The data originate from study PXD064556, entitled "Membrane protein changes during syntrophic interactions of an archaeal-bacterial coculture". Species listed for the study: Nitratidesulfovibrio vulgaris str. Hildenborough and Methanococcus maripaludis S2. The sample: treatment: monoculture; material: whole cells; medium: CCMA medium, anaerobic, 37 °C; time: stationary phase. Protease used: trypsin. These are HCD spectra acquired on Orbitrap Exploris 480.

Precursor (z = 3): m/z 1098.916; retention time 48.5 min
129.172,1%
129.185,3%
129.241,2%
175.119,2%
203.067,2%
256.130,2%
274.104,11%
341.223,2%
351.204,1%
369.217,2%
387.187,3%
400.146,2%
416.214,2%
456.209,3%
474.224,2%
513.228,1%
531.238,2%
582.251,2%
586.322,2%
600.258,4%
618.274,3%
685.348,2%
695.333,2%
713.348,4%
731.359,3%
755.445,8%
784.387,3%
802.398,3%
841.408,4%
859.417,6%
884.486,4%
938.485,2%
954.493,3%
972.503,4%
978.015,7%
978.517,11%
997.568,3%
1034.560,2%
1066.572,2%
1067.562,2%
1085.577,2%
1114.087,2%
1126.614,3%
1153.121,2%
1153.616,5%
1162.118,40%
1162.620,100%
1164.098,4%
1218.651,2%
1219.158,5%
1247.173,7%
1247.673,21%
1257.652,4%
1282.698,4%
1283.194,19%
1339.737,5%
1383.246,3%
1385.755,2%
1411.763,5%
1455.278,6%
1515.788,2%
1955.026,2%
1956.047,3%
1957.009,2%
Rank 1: SDALSGSLAGIPGTLPETLEKMEIEPQLLER (secure, 99%)
Modifications: none | Chemical formula: C143H240N36O50S | Intensity explained: 74% | Bond coverage: 19 of 30 | From protein: Translation initiation factor 2 subunit gamma (eif2g, Q6LXY6) | Taxon: Methanococcus maripaludis
Peak annotations:
175.119	y1+
203.067	b2+
256.130	PGT internal
274.104	b3+
369.217	y6-H2O++
387.187	b4+
456.209	b5-H2O+
474.224	b5+
513.228	b6-H2O+
531.238	b6+
600.258	b7-H2O+
618.274	b7+
713.348	b8-H2O+
731.359	b8+
755.445	y6+
784.387	b9-H2O+
802.398	b9+
841.408	b10-H2O+
859.417	b10+
884.486	y7+
954.493	b11-H2O+
972.503	b11+
978.015	y16++
978.517	y16++ isotope
997.568	y8+
1034.560	y17++
1126.614	y9+
1153.121	y20-H2O++
1153.616	y20-NH3++
1162.118	y20++
1162.620	y20++ isotope
1218.651	y21++
1219.158	y21++ isotope
1247.173	y22++
1257.652	y10+
1282.698	y23++
1385.755	y11+
1955.026	y16+